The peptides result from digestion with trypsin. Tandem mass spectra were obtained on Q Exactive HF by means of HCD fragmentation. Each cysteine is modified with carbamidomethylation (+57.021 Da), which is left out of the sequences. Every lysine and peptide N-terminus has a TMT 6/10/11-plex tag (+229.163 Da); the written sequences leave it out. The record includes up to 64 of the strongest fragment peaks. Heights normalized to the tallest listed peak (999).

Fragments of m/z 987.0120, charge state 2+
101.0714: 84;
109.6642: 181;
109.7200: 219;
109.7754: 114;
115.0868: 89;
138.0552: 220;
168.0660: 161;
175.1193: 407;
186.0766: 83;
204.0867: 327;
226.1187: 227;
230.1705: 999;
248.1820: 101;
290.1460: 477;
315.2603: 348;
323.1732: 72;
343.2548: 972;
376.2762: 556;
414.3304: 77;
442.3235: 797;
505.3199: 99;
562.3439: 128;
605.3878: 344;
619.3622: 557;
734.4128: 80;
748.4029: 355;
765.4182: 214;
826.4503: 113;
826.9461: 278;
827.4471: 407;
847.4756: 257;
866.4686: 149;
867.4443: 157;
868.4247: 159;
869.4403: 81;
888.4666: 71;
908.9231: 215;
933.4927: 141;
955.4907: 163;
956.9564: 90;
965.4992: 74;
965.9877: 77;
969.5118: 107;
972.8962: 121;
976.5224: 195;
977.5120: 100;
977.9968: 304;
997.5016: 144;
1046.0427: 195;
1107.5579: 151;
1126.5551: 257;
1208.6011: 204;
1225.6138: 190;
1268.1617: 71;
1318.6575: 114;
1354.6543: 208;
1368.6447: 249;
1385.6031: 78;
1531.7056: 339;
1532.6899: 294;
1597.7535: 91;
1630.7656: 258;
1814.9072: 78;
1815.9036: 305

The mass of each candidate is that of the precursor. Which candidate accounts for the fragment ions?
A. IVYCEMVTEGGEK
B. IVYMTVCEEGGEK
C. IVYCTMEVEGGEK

IVYCTMEVEGGEK, choice C. The counts of b and y ions that match are 16 for A, 14 for B and 22 for C.

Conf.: very strong
Fragment matches: 376.28 = y1+, 505.32 = y2+, 562.34 = y3+, 619.36 = y4+, 748.40 = y5+, 847.48 = y6+, 976.52 = y7+, 1107.56 = y8+, 1208.60 = y9+, 1368.64 = y10+, 1531.71 = y11+, 1630.77 = y12+, 343.25 = b1+, 442.32 = b2+, 605.39 = b3+, 765.42 = b4+, 866.47 = b5+, 997.50 = b6+, 1126.56 = b7+, 1225.61 = b8+, 1354.65 = b9+, 1597.75 = b12+, 315.26 = a1+, 414.33 = a2+, 969.51 = a6+, 978.00 = p-H2O++, 230.17 = cleaved tag